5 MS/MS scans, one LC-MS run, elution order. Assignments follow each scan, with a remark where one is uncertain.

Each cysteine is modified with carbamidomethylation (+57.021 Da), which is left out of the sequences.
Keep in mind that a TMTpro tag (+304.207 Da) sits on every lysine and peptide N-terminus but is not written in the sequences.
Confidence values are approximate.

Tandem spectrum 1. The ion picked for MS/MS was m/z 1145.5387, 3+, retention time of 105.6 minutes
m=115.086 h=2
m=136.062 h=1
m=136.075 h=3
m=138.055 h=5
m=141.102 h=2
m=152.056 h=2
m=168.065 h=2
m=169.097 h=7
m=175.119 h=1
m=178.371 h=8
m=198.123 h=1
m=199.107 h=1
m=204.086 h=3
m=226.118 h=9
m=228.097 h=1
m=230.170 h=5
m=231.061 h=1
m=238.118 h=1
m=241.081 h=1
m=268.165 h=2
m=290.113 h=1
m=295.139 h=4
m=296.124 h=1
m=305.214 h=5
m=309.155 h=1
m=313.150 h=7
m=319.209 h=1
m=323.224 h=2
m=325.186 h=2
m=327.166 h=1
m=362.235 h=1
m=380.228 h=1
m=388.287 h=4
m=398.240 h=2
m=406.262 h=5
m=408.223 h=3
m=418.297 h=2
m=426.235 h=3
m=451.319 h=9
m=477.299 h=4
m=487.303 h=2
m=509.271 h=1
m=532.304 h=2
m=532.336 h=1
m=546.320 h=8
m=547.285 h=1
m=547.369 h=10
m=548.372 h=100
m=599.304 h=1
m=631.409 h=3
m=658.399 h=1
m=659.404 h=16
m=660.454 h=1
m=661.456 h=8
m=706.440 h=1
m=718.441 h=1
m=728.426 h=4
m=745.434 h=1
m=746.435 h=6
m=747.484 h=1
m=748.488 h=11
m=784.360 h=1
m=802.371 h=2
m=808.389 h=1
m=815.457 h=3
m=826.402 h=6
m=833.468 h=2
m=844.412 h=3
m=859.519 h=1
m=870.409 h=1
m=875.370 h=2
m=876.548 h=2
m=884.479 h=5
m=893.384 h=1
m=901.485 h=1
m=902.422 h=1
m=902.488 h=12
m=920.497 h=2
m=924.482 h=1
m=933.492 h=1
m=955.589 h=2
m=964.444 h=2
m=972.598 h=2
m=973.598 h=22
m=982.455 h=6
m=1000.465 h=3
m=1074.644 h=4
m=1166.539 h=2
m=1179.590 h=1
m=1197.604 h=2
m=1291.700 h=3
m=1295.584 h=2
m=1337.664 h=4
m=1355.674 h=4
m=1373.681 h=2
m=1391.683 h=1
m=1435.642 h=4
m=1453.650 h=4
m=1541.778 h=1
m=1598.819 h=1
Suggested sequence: TAS(ph)ISSSPSEGT(ph)PAVGSYGCTPQSLPK
Match probability: 65%
Alternatives: TAS(ph)ISSSPS(ph)EGTPAVGSYGCTPQSLPK (prob. 15%); TAS(ph)ISSS(ph)PSEGTPAVGSYGCTPQSLPK (prob. 15%); TAS(ph)ISSSPSEGTPAVGS(ph)YGCTPQSLPK (prob. 5%)
Protein: La-related protein 1 (Larp1, Q6ZQ58)
Position in protein: 822-848
Organism: Mus musculus
Peak identities, assuming the first: immonium Y 136.075, int. PA-CO 141.102, int. PA 169.097, int. PQ-CO 198.123, int. TP 199.107, int. PQ 226.118, int. PAV 268.165, int. PQS-H2O 295.139, cleaved tag 305.214, int. TPQ-H2O 309.155, int. PQS 313.150, int. PAVG 325.186, int. TPQ 327.166, b1 406.262, int. PQSL 426.235, y1 451.319, b2 477.299, y6²⁺ 487.303, b3-H3PO4 546.320, y2 548.372, b4-H3PO4 659.404, y3 661.456, b5-H3PO4 746.435, y4 748.488, b5-H2O 826.402, b6-H3PO4 833.468, b5 844.412, y5-NH3 859.519, y5 876.548, b7-H3PO4 920.497, y15-H2O²⁺ 924.482, y15²⁺ 933.492, y6-H2O 955.589, y6 973.598, b7-H2O 1000.465, y7 1074.644, y9 1291.700, y12 1598.819

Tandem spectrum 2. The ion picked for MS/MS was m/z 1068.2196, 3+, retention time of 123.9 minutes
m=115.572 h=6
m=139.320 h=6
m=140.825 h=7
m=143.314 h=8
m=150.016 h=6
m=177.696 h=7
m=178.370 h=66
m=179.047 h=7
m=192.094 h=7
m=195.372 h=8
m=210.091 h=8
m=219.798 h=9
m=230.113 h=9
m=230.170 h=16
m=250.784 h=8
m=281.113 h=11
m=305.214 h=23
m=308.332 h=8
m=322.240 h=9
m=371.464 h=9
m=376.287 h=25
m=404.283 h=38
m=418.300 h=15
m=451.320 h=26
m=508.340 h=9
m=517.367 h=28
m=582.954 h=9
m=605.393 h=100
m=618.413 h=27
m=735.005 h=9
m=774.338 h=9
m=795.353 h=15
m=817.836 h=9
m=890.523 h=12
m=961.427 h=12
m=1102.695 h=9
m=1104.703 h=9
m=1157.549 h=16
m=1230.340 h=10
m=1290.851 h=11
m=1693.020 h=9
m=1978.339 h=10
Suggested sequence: VLTPT(ph)QVM(ox)NRPSSISWDGLDPGK
Match probability: 35%
Alternatives: VLTPTQVM(ox)NRPSSIS(ph)WDGLDPGK (prob. 25%); VLTPTQVM(ox)NRPSS(ph)ISWDGLDPGK (prob. 15%); VLTPTQVM(ox)NRPS(ph)SISWDGLDPGK (prob. 15%)
Protein: Phosphatidylethanolamine-binding protein 1 (Pebp1, P70296)
Position in protein: 40-62
Organism: Mus musculus
Peak identities, assuming the first: cleaved tag 305.214, a1 376.287, b1 404.283, y1 451.320, y2 508.340, b2 517.367, y3 605.393, b3 618.413, y6 890.523

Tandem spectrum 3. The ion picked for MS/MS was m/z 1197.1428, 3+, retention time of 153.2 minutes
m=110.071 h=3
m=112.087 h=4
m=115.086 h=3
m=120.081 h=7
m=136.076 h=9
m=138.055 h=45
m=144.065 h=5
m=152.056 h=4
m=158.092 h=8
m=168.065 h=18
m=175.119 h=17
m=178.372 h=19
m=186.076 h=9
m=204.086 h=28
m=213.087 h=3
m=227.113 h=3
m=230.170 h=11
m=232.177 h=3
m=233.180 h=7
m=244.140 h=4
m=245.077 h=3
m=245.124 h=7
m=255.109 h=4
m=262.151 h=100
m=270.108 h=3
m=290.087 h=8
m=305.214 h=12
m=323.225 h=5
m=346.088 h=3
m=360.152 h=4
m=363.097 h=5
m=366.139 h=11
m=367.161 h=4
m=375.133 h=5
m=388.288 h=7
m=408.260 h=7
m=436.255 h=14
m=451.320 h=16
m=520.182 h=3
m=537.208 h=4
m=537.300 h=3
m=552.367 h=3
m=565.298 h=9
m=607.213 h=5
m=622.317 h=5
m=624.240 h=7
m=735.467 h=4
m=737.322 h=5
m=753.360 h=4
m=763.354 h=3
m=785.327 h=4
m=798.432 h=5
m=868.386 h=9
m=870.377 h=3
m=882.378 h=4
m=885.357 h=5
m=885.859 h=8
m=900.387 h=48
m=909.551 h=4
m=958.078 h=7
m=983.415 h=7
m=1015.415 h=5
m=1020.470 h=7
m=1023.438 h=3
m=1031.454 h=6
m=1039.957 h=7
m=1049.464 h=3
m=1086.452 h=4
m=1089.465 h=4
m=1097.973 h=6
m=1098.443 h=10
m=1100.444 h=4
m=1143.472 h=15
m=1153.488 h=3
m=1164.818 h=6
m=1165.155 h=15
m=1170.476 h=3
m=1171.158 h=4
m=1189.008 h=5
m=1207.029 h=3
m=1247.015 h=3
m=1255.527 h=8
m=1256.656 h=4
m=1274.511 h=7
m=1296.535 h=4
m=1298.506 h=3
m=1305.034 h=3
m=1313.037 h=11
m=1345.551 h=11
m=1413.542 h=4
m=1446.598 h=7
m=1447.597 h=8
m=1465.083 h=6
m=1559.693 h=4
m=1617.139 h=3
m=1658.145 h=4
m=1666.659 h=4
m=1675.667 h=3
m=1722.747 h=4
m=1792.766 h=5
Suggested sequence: MEGMDDDAEDRMS(ph)YLTAMGADYLSCDSR
Match probability: 99%
Bonds covered: 23 of 27
Protein: Tight junction protein 2 (Tjp2, Q9Z0U1)
Position in protein: 872-899
Organism: Mus musculus
Peak identities: immonium R-NH3 112.087, immonium Y 136.076, y1-NH3 158.092, y1 175.119, y2-H2O 244.140, int. ED 245.077, y2-NH3 245.124, y2 262.151, cleaved tag 305.214, int. DDD 346.088, y3-NH3 360.152, int. SCD 363.097, int. MGAD 375.133, a1 408.260, b1 436.255, y4-NH3 520.182, y4 537.208, a2 537.300, b2 565.298, y5-NH3 607.213, b3 622.317, y5 624.240, y6 737.322, b4 753.360, b11²⁺ 785.327, b5 868.386, y7-H2O 882.378, b13-H3PO4²⁺ 885.357, b13-H3PO4²⁺ iso1 885.859, y7 900.387, b6 983.415, y8 1015.415, b15-H3PO4²⁺ 1023.438, y18-H3PO4²⁺ 1039.957, y9 1086.452, b7 1098.443, y10 1143.472, y11 1274.511, b21-H3PO4²⁺ 1296.535, y12 1345.551, b10 1413.542, y13 1446.598, y13 iso1 1447.597, y14 1559.693, y15 1722.747

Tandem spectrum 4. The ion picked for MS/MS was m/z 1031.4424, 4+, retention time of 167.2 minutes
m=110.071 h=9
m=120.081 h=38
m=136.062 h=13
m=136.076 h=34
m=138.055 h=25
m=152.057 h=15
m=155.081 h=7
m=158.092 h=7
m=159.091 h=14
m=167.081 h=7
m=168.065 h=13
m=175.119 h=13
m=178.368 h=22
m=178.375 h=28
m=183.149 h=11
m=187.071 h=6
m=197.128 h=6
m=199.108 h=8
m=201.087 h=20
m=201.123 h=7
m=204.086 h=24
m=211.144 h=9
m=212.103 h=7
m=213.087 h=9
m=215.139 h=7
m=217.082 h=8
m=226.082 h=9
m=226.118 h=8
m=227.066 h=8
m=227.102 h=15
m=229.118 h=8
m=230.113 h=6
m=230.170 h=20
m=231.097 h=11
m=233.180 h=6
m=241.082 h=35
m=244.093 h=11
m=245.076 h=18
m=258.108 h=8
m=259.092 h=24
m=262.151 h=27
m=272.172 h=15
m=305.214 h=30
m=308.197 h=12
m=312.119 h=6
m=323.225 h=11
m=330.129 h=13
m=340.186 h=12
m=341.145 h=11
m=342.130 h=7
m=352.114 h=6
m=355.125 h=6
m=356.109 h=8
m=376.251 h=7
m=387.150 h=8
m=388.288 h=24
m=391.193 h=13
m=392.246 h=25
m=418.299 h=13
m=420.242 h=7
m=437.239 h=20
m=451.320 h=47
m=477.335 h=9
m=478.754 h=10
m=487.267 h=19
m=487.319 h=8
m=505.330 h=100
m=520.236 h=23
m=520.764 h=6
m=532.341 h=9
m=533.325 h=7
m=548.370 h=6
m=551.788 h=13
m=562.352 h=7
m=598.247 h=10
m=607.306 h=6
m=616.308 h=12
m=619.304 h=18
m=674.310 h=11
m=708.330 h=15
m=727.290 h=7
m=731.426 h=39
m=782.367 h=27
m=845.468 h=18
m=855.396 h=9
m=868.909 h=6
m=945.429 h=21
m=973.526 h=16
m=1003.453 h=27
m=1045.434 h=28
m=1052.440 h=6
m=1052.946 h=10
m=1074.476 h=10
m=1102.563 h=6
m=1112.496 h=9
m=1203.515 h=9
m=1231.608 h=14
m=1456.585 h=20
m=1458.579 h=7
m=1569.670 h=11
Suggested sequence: SLPENQEEAEEVFDPPIELS(ph)S(ph)DEEYYVEESR
Match probability: 99%
Bonds covered: 16 of 30
Protein: Caveolae-associated protein 4 (Cavin4, A2AMM0)
Position in protein: 152-182
Organism: Mus musculus
Peak identities: immonium F 120.081, immonium Y 136.076, y1-NH3 158.092, y1 175.119, y2 262.151, cleaved tag 305.214, int. PPI 308.197, int. EEA-H2O 312.119, int. EEA 330.129, int. LPE 340.186, int. PEN 341.145, int. QEE 387.150, y3 391.193, b1 392.246, int. PPIE 437.239, a2 477.335, b2-H2O 487.319, b2 505.330, y4 520.236, int. PENQE 598.247, y5 619.304, int. PENQEE 727.290, b4 731.426, y6 782.367, b5 845.468, y7 945.429, b6 973.526, y17-H3PO4²⁺ 1052.440, y17-H3PO4²⁺ iso1 1052.946, y8 1074.476, b7 1102.563, y9 1203.515, b8 1231.608

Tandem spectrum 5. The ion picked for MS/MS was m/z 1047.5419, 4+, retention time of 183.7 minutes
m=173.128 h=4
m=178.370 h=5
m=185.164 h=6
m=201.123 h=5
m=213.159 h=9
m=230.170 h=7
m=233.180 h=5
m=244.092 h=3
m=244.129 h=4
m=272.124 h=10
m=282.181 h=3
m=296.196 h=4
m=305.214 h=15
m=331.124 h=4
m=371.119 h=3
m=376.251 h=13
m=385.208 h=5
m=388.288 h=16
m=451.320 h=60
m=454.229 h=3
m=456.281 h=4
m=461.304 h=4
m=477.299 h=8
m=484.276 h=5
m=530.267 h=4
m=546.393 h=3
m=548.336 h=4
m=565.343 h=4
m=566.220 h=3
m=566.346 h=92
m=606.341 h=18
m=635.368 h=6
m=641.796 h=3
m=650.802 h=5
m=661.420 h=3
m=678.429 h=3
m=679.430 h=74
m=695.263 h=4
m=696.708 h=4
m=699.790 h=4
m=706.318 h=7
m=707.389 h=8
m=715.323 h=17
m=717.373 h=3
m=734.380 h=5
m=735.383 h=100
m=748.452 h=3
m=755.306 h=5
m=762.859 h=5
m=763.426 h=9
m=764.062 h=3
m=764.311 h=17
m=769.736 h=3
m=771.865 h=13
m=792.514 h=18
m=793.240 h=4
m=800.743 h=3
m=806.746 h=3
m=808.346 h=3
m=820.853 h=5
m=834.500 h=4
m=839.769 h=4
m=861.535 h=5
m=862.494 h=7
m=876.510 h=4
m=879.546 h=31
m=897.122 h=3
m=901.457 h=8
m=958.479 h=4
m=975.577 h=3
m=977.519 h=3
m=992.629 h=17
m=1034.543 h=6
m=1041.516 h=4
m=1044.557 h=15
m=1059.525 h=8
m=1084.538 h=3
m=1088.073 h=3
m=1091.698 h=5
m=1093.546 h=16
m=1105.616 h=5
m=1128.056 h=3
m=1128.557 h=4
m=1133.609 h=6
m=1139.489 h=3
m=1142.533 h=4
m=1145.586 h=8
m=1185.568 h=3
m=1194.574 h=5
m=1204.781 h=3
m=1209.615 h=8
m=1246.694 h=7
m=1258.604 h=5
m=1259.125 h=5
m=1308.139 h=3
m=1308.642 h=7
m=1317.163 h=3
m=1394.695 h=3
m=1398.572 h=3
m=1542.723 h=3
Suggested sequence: ATEEPS(ph)GTGS(ph)DELIKSDQVNGVLVLSLLDK
Match probability: 95%
Bonds covered: 13 of 29
Protein: Caveolae-associated protein 1 (Cavin1, O54724)
Position in protein: 33-62
Organism: Mus musculus
Peak identities: int. LS-CO 173.128, int. VL-CO 185.164, int. LS 201.123, int. VL 213.159, int. DQ 244.092, cleaved tag 305.214, int. SDQ 331.124, b1 376.251, y1 451.320, b2 477.299, int. IK 546.393, y2-H2O 548.336, y2 566.346, b3 606.341, int. KSD 635.368, y3-H2O 661.420, y3 679.430, a4 707.389, b4-H2O 717.373, b4 735.383, int. IKSD 748.452, int. KSDQ 763.426, y4 792.514, y5-H2O 861.535, y5 879.546, b6-H3PO4 901.457, b7-H3PO4 958.479, y6 992.629, b8-H3PO4 1059.525, y7 1091.698, b15-H3PO4²⁺ 1093.546, b8-H2O 1139.489, b15²⁺ 1142.533, b17-H3PO4²⁺ 1194.574, y8 1204.781, b18-H3PO4²⁺ 1258.604, b19-H3PO4²⁺ 1308.139, b19-H3PO4²⁺ iso1 1308.642, b11-H3PO4 1398.572

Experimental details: The sample material stems from Mus musculus. Sample details: material: pancreas tissue; extract: phosphopeptide enrichment (Fe-NTA). Digested with trypsin. Tandem mass spectra were obtained on Orbitrap Fusion Lumos by means of HCD fragmentation.